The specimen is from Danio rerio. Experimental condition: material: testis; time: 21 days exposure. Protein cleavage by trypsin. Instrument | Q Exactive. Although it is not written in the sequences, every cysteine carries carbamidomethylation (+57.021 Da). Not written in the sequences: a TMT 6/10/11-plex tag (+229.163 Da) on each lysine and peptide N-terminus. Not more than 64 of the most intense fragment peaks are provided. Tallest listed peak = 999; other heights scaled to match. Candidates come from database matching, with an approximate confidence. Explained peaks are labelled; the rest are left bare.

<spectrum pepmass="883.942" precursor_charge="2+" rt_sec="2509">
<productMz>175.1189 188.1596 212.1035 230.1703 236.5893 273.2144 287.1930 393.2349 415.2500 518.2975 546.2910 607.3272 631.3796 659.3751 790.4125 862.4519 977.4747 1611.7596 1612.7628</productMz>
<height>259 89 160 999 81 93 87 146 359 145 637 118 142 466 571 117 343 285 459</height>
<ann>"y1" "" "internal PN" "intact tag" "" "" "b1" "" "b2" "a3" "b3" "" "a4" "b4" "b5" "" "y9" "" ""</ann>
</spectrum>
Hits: {"GQMLMPNIGYGSNR": "90%"}
Modifications: only the fixed ones
Elemental formula: C72[13C]4H124N21[15N]O22S2
Monoisotopic mass: 1765.8806 Da
Intensity explained: 75%
Measured neutral mass: 1765.869 Da
Order not fixed by the main ion series: P6-N13